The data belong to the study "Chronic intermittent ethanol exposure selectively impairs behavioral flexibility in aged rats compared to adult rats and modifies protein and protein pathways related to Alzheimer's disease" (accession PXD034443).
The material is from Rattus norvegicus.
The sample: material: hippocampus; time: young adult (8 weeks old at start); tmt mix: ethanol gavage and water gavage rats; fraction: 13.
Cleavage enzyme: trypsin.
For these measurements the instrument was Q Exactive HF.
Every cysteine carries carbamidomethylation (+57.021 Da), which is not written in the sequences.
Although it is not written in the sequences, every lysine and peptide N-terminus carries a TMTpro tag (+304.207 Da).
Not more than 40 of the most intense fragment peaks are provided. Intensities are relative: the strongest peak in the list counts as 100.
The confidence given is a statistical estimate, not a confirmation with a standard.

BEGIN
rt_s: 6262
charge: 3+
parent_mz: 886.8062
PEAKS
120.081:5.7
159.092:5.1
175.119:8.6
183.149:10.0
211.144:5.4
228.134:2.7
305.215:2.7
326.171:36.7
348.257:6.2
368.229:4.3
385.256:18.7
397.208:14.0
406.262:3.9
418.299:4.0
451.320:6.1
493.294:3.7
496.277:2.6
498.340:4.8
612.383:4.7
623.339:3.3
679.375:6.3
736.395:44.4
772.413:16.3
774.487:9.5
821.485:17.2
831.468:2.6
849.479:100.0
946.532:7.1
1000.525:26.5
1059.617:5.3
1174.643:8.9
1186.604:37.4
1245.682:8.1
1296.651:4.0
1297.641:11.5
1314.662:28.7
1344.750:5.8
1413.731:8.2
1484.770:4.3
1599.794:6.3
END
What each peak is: y1+ at 175.12, y3+ at 385.26, y4+ at 498.34, y5+ at 612.38, y6+ at 772.41, y8+ at 1000.53, y9+ at 1186.60, y10+ at 1314.66, y11+ at 1413.73, y12+ at 1484.77, y13+ at 1599.79, b1+ at 406.26, b2+ at 493.29, b3+ at 679.38, b4+ at 736.40, b5+ at 849.48, b6+ at 946.53, b7+ at 1059.62, b8+ at 1174.64, b9+ at 1245.68, b10+ at 1344.75, y3-NH3+ at 368.23, y10-H2O+ at 1296.65, y10-NH3+ at 1297.64, b5-H2O+ at 831.47, a5+ at 821.49, int. LP-CO at 183.15, int. LP at 211.14, int. VQ at 228.13, int. PID at 326.17, int. PIDA at 397.21, int. PIDAV at 496.28, immonium W at 159.09, cleaved tag at 305.22
Sequence: TSWGLPIDAVQWDICNLPLR
How sure: very high, 99%
Next best: none in contention
Elemental formula: C115[13C]7H189N29[15N]2O33S; Precursor error: +0.3 ppm; Explained intensity: 93%; Bonds covered: 17 of 19; Organism: Rattus norvegicus; Precursor neutral mass: 2657.397 Da